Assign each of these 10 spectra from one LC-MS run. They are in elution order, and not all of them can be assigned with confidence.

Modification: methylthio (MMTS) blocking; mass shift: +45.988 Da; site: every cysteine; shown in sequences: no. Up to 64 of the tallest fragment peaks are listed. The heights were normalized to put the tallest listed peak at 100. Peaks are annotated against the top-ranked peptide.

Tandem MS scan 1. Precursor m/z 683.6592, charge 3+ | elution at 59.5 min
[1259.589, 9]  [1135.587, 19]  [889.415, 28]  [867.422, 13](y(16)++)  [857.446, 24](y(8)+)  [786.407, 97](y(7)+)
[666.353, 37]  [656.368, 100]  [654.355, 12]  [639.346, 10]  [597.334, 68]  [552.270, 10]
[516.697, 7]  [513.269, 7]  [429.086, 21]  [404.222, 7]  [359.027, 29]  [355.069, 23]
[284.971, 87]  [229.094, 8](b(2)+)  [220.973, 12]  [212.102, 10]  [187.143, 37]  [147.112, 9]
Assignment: NNSSTTVPNNYAPTTSQPR - 60%

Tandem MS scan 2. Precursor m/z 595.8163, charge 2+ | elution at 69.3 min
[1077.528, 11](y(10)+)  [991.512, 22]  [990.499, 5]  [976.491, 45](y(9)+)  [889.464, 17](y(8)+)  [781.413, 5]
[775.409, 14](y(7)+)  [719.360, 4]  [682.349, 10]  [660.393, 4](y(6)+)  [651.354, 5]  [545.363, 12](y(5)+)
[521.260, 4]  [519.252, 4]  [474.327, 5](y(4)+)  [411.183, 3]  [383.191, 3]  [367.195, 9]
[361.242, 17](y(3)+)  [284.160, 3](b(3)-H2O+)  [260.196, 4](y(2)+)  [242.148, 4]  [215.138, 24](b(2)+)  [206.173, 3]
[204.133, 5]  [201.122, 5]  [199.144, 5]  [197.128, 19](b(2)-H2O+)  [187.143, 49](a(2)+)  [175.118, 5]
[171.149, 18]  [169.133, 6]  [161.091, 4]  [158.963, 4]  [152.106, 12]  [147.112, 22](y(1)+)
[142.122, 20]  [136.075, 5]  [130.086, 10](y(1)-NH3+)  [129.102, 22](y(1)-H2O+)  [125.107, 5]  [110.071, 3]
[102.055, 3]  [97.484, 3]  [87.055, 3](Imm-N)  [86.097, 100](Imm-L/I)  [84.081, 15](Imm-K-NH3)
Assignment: LTSNDDALTIK - 99%

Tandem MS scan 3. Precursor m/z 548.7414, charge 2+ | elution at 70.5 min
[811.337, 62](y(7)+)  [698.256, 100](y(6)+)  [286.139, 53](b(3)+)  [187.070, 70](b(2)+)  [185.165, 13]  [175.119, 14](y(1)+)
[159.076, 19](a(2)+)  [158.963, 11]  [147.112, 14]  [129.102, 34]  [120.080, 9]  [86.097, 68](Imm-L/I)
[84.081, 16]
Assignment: GEVLGCTSER - 90%

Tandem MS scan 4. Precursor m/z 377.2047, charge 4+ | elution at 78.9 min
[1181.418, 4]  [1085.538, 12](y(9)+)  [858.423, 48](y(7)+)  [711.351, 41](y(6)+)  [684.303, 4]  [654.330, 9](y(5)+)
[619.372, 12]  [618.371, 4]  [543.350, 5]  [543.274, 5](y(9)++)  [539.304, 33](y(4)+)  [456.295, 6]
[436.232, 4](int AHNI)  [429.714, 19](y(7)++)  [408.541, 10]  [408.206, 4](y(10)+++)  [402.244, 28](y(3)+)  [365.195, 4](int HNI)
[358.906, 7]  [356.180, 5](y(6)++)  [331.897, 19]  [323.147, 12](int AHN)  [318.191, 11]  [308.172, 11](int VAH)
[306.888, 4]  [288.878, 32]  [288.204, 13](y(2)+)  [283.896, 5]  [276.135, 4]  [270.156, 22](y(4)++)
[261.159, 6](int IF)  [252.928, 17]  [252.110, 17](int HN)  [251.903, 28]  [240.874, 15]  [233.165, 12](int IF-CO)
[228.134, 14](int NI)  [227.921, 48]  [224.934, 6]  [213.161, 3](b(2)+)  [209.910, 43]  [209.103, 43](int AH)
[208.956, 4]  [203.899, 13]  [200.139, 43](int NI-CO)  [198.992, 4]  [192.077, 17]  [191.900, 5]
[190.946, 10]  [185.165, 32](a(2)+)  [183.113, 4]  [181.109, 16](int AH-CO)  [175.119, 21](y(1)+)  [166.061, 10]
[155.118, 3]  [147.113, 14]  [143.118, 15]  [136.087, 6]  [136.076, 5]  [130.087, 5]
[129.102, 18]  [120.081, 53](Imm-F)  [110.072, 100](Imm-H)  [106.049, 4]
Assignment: IVAHNIFGDHNLR - 99%

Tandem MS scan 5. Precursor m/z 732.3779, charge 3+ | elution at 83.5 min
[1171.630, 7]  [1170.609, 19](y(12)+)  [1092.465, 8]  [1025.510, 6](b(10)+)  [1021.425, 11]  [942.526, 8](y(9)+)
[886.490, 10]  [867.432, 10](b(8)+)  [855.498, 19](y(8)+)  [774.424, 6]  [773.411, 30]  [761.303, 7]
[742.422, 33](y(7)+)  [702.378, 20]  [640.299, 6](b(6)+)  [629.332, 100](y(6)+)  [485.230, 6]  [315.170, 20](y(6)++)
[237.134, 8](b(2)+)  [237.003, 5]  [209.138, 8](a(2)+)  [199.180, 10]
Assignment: HVTSNTLNSAGGNSLLPQATGR - 90%

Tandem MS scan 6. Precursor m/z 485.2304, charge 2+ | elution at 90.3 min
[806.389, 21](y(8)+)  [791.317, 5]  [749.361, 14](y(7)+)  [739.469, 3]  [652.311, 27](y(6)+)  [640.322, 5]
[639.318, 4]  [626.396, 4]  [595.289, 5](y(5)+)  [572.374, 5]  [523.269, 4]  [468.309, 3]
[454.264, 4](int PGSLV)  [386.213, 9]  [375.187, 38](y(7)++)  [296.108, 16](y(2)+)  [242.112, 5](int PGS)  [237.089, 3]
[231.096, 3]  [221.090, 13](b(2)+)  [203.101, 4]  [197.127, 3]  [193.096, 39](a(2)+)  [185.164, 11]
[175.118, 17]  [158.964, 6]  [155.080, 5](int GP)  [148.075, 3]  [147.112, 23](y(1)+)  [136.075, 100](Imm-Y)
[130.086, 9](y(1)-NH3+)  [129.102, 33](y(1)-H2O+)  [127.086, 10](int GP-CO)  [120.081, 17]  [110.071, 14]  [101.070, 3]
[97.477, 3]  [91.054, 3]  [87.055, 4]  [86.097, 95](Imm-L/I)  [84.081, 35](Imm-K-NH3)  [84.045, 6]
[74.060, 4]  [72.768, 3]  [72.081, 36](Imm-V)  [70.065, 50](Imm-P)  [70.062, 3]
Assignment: YGPGSLVCK - 99%

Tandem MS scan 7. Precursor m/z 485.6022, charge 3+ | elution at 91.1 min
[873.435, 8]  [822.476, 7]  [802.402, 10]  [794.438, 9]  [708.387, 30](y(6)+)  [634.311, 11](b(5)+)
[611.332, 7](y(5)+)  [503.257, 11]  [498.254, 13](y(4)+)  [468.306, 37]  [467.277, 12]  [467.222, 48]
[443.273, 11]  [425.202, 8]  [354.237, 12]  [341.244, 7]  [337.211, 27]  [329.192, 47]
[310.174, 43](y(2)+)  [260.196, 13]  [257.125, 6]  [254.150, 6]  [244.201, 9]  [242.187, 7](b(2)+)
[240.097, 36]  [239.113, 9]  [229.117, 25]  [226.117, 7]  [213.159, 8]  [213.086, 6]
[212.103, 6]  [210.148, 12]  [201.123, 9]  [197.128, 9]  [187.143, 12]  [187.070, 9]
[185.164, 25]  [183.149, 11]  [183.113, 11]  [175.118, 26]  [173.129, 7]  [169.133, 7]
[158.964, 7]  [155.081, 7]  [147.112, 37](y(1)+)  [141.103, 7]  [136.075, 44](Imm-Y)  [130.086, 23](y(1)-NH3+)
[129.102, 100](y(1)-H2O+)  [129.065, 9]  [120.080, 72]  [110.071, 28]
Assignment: IKNYDLPITSYK - 99%

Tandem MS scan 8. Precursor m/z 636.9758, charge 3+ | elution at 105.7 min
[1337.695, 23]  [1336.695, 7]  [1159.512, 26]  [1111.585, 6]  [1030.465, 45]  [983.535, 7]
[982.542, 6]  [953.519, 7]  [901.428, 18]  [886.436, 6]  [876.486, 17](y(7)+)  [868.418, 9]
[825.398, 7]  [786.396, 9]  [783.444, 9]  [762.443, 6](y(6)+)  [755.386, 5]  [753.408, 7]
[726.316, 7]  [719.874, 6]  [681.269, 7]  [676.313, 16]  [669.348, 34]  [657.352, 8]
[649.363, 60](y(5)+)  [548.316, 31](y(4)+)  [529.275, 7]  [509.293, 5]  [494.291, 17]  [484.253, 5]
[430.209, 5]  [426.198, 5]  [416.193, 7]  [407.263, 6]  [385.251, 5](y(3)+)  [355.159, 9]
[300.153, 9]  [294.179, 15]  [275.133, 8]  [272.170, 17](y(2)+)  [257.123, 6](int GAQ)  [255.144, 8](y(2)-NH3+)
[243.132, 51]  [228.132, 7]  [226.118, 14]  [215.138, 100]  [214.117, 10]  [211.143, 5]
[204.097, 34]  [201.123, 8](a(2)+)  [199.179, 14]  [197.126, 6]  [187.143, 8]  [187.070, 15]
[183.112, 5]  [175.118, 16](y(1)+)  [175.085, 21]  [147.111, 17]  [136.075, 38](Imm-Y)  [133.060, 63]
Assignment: IDTDNMSGAQNLTYIPR - 90%

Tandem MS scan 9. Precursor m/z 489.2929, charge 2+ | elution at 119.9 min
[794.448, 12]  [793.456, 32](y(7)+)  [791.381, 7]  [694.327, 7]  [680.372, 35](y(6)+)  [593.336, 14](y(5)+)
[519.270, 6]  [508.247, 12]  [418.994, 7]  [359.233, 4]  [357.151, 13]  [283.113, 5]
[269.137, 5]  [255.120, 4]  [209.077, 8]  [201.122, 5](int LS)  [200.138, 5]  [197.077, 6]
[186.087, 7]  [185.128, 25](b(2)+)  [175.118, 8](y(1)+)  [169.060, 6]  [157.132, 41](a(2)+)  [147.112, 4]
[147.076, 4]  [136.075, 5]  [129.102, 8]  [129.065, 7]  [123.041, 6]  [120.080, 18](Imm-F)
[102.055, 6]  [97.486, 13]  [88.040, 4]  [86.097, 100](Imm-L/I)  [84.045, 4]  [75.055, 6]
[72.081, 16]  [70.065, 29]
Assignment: ALLSSFIAR - 98%

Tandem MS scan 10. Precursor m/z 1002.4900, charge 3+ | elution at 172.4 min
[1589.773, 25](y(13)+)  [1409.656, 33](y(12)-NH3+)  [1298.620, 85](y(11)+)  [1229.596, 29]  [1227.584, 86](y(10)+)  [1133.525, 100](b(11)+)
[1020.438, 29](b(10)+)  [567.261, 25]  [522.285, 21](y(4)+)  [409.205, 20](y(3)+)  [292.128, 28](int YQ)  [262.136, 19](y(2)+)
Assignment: TATNM[+15.9949]VNNSAIVAIYQAGENIYELFDK - 90%

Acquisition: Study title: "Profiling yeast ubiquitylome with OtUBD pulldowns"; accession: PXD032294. The origin of the sample is Saccharomyces cerevisiae. Experimental condition: material: whole cell lysate, affinity pulldown eluate; medium: YPD; time: mid-exponential phase. Cleaved with trypsin. The instrument was Q Exactive.